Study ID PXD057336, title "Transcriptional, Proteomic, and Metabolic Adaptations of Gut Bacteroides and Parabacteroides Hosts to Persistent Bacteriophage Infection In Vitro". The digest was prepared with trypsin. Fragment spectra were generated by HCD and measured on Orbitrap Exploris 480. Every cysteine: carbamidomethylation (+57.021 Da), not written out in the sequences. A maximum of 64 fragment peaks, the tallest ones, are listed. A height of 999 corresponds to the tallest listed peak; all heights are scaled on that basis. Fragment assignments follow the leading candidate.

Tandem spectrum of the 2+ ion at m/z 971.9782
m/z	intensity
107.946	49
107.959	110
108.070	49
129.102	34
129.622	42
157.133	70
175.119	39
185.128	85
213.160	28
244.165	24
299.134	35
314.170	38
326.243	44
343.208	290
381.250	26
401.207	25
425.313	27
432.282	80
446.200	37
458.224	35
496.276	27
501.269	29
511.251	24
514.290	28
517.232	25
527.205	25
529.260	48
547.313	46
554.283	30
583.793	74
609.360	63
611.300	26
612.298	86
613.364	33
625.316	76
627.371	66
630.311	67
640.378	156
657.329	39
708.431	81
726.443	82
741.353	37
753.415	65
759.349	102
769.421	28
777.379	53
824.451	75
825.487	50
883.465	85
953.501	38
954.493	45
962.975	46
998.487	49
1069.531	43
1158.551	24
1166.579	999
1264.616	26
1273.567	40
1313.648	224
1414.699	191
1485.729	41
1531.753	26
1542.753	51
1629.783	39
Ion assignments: 175.119 y1 +R; 343.208 y3 +PA; 640.378 y6 +PSI; 769.421 y7 +E; 883.465 y8 +N; 998.487 y9 +D; 1069.531 y10 +A; 1166.579 y11 +P; 583.793 y11++; 1313.648 y12 +F; 657.329 y12++; 1414.699 y13 +T; 1485.729 y14 +A; 1542.753 y15 +G; 1629.783 y16 +S; 185.128 b2 +AL; 314.170 b3 +E; 401.207 b4 +S; 458.224 b5 +G; 529.260 b6 +A; 630.311 b7 +T; 777.379 b8 +F; 511.251 b6-H2O; 612.298 b7-H2O; 157.133 a2; 501.269 a6; 962.975 parent-H2O++
Sequence: ALESGATFPADNEPSIPAR (confidence 0.99)
Elemental formula: C84H131N23O30; Monoisotopic mass: 1941.9432 Da; Backbone bonds with an ion: 14 of 18; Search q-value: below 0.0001; Neutral mass: 1941.942 Da; Residues whose order the peaks leave open: A1-L2, P14-I16, P17-A18